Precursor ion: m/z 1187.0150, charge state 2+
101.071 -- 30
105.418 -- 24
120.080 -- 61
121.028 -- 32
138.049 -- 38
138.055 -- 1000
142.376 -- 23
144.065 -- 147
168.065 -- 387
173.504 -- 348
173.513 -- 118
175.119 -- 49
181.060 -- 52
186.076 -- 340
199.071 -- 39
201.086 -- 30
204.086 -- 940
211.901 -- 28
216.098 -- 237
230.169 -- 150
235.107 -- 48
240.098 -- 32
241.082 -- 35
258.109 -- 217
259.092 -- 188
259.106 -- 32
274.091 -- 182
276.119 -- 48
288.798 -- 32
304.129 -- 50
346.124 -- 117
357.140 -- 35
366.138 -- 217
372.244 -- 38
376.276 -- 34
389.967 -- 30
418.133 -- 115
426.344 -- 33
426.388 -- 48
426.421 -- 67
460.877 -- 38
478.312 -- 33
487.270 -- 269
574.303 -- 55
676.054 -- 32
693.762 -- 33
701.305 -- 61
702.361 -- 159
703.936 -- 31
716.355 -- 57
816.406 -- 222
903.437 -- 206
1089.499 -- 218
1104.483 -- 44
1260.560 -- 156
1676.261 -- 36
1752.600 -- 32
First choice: (tmt)-AADSQNSGEGNTGAAESSFSQE
How sure: 90%
Theoretical neutral mass: 2372.0203 Da
Explained intensity: 29%
Bonds covered: 9 of 21
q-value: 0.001
Protein match: Nucleoprotein TPR (TPR, P12270)
Residues: 2031-2052
Precursor neutral mass: 2372.015 Da
Identified fragments: 487.270 b3 | 816.406 b6 | 1089.499 b9 | 258.109 y2-H2O | 903.437 b7 | 259.092 y2-NH3 | 702.361 b5 | 1260.560 b11 | 230.169 cleaved tag | 346.124 y3-NH3 | 120.080 imm(F) | 574.303 b4 | 276.119 y2 | 372.244 b2 | 259.106 internal NSG | 101.071 imm(Q)

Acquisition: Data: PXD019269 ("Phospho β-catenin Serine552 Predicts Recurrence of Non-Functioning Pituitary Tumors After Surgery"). Taxon: Homo sapiens. Recorded for this sample: material: pituitary tumour tissue; clinical group: non-functioning pituitary tumour; extract: TiO2 phosphopeptide enrichment; tmt channels: non-invasive/non-recurrent (126), invasive (127, 129), recurrent (130); fraction: bRPLC fraction 11. Enzyme: trypsin. The fragmentation method was HCD, and the measurements were made on LTQ Orbitrap.